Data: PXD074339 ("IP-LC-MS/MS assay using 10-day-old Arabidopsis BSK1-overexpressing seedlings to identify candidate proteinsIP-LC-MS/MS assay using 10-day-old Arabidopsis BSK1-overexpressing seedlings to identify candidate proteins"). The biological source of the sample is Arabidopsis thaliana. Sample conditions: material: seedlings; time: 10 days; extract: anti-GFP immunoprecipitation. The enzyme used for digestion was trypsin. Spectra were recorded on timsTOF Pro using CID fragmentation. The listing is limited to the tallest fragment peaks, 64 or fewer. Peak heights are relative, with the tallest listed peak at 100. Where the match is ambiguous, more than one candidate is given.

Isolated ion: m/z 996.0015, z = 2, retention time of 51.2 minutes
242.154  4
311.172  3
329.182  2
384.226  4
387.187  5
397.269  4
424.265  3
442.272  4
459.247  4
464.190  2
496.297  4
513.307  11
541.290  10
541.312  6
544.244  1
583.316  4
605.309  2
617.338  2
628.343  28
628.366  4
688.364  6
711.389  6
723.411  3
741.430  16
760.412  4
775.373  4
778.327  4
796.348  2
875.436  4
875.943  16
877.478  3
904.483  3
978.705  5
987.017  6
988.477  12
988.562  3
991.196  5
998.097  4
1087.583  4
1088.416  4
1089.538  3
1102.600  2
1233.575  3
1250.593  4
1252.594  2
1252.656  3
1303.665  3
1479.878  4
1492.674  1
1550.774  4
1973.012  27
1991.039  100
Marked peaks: 242.154 b2, 311.172 b3-H2O, 329.182 b3, 424.265 b4-H2O, 442.272 b4, 513.307 b5, 541.290 y5, 628.343 b6, 688.364 y6, 723.411 b7-H2O, 741.430 b7, 775.373 y14++, 875.436 y16++, 904.483 b8, 987.017 precursor-H2O++, 988.477 y9, 1233.575 y11-NH3, 1250.593 y11, 1303.665 b12
Plausible peptides:
1) [+57.0215]-LASLADLYVNDAFGTAHR (likely, 75%)
2) something else (unlikely, 25%)